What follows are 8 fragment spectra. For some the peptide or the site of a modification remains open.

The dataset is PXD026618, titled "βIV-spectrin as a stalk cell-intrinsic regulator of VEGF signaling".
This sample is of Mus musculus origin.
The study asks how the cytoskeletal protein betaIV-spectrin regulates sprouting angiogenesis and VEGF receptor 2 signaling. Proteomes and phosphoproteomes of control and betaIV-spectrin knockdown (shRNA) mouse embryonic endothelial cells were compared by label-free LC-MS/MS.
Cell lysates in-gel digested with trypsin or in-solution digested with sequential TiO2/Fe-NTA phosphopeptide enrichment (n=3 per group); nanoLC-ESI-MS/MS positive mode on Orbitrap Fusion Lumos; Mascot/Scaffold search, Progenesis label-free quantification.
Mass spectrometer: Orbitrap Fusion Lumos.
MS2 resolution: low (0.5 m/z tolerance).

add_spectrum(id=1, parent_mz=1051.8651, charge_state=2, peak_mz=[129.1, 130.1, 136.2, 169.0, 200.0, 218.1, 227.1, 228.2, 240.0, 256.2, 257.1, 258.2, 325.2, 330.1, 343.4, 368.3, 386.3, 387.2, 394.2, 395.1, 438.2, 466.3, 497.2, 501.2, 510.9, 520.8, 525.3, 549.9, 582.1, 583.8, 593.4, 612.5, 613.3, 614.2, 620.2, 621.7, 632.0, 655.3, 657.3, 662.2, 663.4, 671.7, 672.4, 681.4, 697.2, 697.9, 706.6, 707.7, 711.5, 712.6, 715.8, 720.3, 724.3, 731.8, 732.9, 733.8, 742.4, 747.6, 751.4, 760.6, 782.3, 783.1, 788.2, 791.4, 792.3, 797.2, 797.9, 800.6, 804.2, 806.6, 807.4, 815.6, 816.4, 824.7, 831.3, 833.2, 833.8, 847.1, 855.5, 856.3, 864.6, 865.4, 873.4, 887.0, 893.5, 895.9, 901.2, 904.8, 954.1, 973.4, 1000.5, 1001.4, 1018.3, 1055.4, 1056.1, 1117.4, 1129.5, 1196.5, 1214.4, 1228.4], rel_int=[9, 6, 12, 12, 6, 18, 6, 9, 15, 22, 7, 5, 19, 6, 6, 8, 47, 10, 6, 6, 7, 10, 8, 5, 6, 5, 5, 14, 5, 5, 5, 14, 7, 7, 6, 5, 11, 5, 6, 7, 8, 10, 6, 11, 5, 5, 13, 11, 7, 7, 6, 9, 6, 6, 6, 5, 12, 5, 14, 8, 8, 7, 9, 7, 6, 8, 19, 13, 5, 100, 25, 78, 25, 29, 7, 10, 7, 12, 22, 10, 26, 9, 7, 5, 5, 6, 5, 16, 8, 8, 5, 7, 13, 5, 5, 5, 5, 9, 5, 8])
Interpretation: unidentified
Neutral mass: 2101.716 Da

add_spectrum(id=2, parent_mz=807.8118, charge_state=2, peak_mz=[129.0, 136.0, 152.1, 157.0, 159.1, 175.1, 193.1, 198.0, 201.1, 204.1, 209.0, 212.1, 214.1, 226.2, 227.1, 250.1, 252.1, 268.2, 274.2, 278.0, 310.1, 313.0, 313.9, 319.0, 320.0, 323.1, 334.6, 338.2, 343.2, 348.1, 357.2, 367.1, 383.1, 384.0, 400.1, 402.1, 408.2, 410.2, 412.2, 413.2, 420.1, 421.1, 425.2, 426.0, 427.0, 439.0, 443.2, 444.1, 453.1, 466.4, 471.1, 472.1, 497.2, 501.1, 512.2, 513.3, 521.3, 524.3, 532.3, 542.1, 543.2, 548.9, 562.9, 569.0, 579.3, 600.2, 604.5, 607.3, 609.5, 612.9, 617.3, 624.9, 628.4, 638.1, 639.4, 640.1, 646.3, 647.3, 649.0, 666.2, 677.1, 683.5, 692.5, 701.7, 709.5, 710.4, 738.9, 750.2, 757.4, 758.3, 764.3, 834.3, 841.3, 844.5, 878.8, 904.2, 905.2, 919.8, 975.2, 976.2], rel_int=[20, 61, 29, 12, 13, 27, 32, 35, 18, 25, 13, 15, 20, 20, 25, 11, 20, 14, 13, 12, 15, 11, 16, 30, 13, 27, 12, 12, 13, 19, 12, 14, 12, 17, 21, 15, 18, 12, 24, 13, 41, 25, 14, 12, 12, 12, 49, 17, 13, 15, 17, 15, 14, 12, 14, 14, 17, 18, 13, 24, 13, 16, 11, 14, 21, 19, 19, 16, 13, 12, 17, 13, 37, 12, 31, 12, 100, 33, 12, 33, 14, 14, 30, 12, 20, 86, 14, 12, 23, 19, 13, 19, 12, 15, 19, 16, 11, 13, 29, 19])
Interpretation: DSQS[Phospho]AAAEEPETDGK
ID confidence: 0.90
Competing matches: DS[Phospho]QSAAAEEPETDGK - 0.10
The site of the modification is ambiguous.
Error: -0.2 ppm
Neutral mass: 1613.609 Da
Labelled peaks (first sequence): y1-H2O (129.0) | a2 (175.1) | y2 (204.1) | b3-H2O (313.0) | b3-NH3 (313.9) | y3 (319.0) | b4-H3PO4 (400.1) | y4 (420.1) | b5-H3PO4 (471.1) | b6-H3PO4 (542.1) | b5 (569.0) | y6 (646.3) | y6+i (647.3) | y8 (904.2) | y8+i (905.2) | y9 (975.2) | y9+i (976.2)

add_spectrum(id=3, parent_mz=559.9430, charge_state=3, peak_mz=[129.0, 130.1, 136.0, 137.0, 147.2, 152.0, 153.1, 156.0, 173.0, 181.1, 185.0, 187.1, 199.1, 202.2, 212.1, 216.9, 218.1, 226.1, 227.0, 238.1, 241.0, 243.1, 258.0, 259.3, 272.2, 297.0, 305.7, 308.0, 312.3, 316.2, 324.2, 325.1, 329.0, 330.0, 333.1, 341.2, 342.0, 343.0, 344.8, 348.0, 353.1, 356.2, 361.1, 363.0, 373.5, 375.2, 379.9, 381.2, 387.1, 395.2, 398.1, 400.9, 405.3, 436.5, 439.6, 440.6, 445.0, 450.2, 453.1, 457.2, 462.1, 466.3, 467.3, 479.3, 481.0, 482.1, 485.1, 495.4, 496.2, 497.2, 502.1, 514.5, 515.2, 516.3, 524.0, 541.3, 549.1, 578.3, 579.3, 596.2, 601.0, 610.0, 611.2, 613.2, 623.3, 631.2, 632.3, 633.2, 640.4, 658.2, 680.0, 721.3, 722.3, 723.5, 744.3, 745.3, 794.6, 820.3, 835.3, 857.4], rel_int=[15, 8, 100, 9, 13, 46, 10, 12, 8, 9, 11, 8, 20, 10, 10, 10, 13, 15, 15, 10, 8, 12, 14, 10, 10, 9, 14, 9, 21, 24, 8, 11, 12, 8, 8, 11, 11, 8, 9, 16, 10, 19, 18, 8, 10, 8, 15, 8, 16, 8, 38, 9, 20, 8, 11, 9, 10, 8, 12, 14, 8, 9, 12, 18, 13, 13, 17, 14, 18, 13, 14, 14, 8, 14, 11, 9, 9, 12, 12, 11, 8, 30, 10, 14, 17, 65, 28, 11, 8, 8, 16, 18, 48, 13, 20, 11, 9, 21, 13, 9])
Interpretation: KES[Phospho]APQVLLPEEEK as its M+1 isotope
ID confidence: 0.99
Neutral mass: 1676.807 Da (M+1 peak)
Labelled peaks: y1 (147.2) | b4-H3PO4 (398.1) | y3 (405.3) | b8^2 (467.3) | b4 (496.2) | b6-H3PO4 (623.3) | y5 (631.2) | y5+i (632.3) | b6 (721.3) | b7-H3PO4 (722.3) | y6 (744.3) | y6+i (745.3) | b7 (820.3) | y7 (857.4)

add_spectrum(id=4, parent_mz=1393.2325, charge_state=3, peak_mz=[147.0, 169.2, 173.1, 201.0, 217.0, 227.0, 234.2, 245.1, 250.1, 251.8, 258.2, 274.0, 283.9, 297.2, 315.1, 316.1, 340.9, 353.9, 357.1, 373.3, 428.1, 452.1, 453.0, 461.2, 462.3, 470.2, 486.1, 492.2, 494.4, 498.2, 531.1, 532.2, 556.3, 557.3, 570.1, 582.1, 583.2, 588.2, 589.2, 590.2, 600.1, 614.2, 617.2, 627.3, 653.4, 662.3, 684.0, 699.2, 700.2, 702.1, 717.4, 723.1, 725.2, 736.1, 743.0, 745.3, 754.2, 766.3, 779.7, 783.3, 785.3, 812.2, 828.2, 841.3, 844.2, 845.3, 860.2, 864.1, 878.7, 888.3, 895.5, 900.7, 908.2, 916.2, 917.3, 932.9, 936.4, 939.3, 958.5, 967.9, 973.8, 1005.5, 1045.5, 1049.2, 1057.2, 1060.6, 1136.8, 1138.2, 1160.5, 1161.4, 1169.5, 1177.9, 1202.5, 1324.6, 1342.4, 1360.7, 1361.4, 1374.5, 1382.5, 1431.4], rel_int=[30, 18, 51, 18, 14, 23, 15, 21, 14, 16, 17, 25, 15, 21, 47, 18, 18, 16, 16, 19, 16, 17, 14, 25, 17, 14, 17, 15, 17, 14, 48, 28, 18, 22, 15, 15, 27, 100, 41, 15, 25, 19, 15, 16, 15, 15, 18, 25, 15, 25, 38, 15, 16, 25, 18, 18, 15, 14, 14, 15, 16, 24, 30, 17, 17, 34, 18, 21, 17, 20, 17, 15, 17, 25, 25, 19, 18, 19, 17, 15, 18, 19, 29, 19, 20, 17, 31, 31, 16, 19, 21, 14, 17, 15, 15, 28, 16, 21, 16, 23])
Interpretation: SLNFQEDDDTS[Phospho]RETFAS[Phospho]DTNEALASLDEAQEGPGETK
ID confidence: 0.20
Competing matches: SLNFQEDDDT[Phospho]SRETFAS[Phospho]DTNEALASLDEAQEGPGETK - 0.10; SLNFQEDDDTSRETFAS[Phospho]DT[Phospho]NEALASLDEAQEGPGETK - 0.10; SLNFQEDDDTSRET[Phospho]FAS[Phospho]DTNEALASLDEAQEGPGETK - 0.10; another sequence or form - 0.50
The site of the modification is ambiguous.
Neutral mass: 4176.676 Da
Labelled peaks (first sequence): y1 (147.0) | a2 (173.1) | b2 (201.0) | b3 (315.1) | y5 (531.1) | y6 (588.2) | y6+i (589.2) | y7-H2O (699.2) | y7-H2O+i (700.2) | y7 (717.4) | y8-NH3 (828.2) | y8 (845.3) | y9 (916.2) | y10 (1045.5) | y11 or b19^2 (1160.5) | y14 (1431.4)

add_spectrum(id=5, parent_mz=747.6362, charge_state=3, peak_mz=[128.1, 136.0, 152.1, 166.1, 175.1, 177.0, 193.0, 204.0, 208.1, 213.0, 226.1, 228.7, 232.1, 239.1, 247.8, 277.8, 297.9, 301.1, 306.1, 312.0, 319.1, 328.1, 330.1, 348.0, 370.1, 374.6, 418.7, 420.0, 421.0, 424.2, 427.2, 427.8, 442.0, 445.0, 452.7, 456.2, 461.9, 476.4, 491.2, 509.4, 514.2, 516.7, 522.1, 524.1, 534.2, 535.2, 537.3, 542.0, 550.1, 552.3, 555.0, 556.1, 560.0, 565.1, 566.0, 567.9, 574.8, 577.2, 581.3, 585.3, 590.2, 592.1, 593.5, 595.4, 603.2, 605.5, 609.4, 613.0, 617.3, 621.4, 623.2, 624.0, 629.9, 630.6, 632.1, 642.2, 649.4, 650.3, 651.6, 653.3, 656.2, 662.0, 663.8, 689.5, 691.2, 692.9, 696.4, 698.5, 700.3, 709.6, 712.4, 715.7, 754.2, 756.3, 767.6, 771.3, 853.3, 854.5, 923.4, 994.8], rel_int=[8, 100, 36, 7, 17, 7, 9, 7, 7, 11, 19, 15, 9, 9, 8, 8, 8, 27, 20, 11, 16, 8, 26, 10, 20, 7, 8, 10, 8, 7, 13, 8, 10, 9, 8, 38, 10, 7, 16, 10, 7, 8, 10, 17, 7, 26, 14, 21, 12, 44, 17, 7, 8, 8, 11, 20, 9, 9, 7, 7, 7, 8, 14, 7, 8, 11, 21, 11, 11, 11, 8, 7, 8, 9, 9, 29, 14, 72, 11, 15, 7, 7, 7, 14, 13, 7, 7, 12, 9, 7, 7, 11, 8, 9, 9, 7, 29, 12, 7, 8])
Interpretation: DS[Phospho]LSTHTSPSQS[Phospho]PNSVHGSR
ID confidence: 0.30
Competing matches: DSLS[Phospho]THTSPSQS[Phospho]PNSVHGSR - 0.15; DSLSTHTS[Phospho]PSQS[Phospho]PNSVHGSR - 0.15; DSLSTHTSPS[Phospho]QS[Phospho]PNSVHGSR - 0.10; another sequence or form - 0.30
The site of the modification is ambiguous.
Neutral mass: 2239.887 Da
Labelled peaks (first sequence): y1 (175.1) | y4^2 (228.7) | y3-H2O (301.1) | y3 (319.1) | y4 (456.2) | y5-H2O (537.3) | y10^2 (574.8) | b6-H3PO4 (623.2) | y6 (642.2) | y7 (756.3) | y8 (853.3) | y8+i (854.5) | y17^2 (923.4)

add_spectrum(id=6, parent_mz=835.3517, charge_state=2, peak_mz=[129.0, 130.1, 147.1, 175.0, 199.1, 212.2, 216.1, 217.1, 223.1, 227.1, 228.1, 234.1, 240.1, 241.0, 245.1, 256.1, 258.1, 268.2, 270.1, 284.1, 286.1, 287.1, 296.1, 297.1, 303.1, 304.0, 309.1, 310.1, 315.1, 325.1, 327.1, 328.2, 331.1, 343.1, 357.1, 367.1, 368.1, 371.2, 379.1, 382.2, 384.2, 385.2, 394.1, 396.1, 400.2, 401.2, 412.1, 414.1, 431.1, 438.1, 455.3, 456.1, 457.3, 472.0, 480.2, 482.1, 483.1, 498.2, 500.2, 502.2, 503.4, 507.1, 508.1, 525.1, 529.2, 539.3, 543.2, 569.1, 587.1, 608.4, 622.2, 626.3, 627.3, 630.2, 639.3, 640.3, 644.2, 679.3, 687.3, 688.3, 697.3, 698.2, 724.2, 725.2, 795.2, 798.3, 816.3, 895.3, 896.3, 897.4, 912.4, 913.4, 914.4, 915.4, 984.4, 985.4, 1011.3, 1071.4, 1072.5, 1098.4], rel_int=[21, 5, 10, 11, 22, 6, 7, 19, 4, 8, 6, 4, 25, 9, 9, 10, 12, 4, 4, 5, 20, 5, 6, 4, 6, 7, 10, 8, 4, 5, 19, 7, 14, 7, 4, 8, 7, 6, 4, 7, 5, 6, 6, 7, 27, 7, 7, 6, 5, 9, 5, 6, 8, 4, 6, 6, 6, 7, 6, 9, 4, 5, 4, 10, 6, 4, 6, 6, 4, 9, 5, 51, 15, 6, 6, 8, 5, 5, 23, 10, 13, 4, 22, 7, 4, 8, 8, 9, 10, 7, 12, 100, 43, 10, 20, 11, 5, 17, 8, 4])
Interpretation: EQSESVNTAPES[Phospho]PSK
ID confidence: 0.95
Error: +0.5 ppm
Neutral mass: 1668.689 Da
Labelled peaks: y1-H2O (129.0) | y1 (147.1) | y2-H2O (216.1) | y2-NH3 (217.1) | y2 (234.1) | b2-H2O (240.1) | b2 (258.1) | b3-H2O (327.1) | y3 (331.1) | y4-H3PO4 (400.2) | y4-H3PO4+i (401.2) | b4-H2O (456.1) | y4-H2O (480.2) | y4 (498.2) | y5-H3PO4 (529.2) | b5-H2O (543.2) | y6-H3PO4 (626.3) | y7-H3PO4 (697.3) | y7-H3PO4+i (698.2) | y6 (724.2) | y6+i (725.2) | y7 (795.2) | y8-H3PO4 (798.3) | y8 (896.3) | y8+i (897.4) | y9-H3PO4 (912.4)

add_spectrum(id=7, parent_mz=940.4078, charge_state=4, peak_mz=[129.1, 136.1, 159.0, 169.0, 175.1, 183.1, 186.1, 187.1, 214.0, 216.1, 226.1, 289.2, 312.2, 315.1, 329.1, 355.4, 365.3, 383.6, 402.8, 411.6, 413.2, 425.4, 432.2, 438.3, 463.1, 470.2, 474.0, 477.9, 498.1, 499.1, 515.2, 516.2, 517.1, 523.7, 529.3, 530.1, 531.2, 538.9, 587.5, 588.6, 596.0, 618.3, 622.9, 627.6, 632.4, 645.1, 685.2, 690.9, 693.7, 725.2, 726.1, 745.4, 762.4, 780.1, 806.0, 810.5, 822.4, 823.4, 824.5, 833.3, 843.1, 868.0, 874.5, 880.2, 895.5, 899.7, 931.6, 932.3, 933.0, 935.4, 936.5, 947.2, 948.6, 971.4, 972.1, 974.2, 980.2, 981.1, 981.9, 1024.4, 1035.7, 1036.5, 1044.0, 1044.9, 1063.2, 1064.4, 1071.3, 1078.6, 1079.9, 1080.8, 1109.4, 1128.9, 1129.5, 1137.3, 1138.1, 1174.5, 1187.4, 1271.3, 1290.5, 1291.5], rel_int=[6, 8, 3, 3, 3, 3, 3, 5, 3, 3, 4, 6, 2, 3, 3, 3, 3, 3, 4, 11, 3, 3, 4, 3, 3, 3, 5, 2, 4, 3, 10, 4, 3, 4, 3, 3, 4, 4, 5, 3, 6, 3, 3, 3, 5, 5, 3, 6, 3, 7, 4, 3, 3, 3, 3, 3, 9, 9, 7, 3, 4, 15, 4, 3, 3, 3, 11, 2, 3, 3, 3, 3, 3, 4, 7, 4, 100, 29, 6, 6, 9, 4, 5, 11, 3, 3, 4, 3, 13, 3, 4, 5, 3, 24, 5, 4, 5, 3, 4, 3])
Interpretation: not identified
Neutral mass: 3757.602 Da

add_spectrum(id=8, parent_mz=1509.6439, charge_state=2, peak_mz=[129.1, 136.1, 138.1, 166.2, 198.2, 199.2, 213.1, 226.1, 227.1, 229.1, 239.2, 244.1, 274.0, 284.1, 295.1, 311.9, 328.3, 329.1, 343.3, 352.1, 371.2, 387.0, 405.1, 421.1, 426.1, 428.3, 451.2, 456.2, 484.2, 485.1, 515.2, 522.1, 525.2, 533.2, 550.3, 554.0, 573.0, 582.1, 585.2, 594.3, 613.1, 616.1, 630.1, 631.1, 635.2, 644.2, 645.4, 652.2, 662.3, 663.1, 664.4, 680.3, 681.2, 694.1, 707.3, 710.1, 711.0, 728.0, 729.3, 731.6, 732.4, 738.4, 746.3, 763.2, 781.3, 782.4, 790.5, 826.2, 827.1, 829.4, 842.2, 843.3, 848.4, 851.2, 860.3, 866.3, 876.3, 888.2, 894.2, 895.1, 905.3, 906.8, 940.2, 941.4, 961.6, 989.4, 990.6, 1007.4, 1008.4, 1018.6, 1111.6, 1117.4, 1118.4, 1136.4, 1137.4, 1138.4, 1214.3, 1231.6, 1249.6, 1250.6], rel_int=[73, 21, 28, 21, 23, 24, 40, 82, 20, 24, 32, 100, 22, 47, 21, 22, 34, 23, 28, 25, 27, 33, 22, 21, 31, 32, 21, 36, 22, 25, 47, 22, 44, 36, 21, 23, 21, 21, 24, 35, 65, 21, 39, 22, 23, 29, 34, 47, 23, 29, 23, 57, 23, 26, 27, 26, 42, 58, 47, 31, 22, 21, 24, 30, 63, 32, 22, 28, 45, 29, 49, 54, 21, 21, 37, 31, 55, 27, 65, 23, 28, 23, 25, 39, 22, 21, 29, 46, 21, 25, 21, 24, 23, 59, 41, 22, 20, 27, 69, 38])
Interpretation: GSSPDVHTLLEITEES[Phospho]DAVLVDKS[Phospho]DSD
ID confidence: 0.45
Competing matches: GSSPDVHTLLEIT[Phospho]EESDAVLVDKS[Phospho]DSD - 0.25; GSSPDVHTLLEITEES[Phospho]DAVLVDKSDS[Phospho]D - 0.10; GSSPDVHTLLEIT[Phospho]EESDAVLVDKSDS[Phospho]D - 0.05
The site of the modification is ambiguous.
Neutral mass: 3017.273 Da
Labelled peaks (first sequence): b4 (329.1) | y4-H3PO4 (405.1) | b5-H2O (426.1) | a6 (515.2) | b6-H2O (525.2) | y5-H3PO4 (533.2) | y5 (631.1) | a7 (652.2) | b7-H2O (662.3) | b7 (680.3) | b7+i (681.2) | y6 (746.3) | b8-H2O (763.2) | b8 (781.3) | b8+i (782.4) | y8-H3PO4 (860.3) | b9 (894.2) | b9+i (895.1) | b10-H2O (989.4) | b10 (1007.4) | b10+i (1008.4) | b11 (1136.4) | b11+i (1137.4) | b12-H2O (1231.6) | b12 (1249.6) | b12+i (1250.6)